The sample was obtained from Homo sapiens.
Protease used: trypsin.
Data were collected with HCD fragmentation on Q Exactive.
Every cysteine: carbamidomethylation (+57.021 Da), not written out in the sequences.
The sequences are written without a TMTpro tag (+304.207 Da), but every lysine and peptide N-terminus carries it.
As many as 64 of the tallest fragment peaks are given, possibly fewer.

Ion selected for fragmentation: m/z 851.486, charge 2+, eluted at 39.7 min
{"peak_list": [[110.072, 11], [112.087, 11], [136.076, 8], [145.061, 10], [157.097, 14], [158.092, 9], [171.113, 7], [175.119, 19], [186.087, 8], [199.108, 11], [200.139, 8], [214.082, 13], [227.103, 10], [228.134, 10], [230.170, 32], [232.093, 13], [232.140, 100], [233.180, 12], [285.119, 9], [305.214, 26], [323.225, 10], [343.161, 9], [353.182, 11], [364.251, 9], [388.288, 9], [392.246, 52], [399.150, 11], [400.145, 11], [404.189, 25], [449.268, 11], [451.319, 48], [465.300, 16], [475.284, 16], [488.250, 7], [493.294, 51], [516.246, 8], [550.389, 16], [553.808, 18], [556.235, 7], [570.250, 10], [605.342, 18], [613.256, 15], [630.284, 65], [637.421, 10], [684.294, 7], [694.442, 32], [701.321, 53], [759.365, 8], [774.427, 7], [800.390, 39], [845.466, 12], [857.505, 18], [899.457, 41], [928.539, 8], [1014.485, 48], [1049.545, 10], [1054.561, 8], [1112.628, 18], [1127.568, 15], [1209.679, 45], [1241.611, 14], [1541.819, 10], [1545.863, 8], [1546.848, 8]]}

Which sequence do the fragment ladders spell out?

The precursor at m/z 851.486 with charge 2+ has a neutral mass of 1700.957 Da.

Take water plus a proton (19.018) as the start and read the y series from the C-terminus:
y1 451.319: +432.301 = K(+304.21)
y2 550.389: +99.070 = V
y3 637.421: +87.032 = S
y4 694.442: +57.021 = G
y5 857.505: +163.063 = Y
y6 928.539: +71.034 = A
y8 1112.628: +184.089 = perhaps P + S (order unknown)
y9 1209.679: +97.051 = P
Step from the last y ion to MH+: 492.29 = perhaps G + M, or S + T, after taking off the terminal +304.21 (order unknown)

Start at 1.007 (a proton) and follow the b series from the N-terminus:
b1 392.246: +391.239 = S with the terminal +304.21
b2 493.294: +101.048 = T
b(n) 774.427: +281.133 = an unread stretch
b(n) 845.466: +71.039 = A

These singly charged ions give only part of the sequence: STP{184.089}AYGSVK.

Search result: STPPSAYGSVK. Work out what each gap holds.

184.089 Da is PS, whose residues add up to 184.085.
The peptide's calculated mass is 1700.959 Da.

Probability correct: 0.99
Peak identities:
* 392.246 = b1
* 493.294 = b2
* 451.319 = y1
* 1209.679 = y9
* 694.442 = y4
* 305.214 = cleaved tag
* 605.342 = y9^2
* 1112.628 = y8
* 857.505 = y5
* 465.300 = a2
* 550.389 = y2
* 475.284 = b2-H2O
* 845.466 = b6
* 353.182 = int. PPSA
* 637.421 = y3
* 364.251 = a1
* 136.076 = Y immonium
* 928.539 = y6
* 516.246 = int. PPSAY
* 774.427 = b5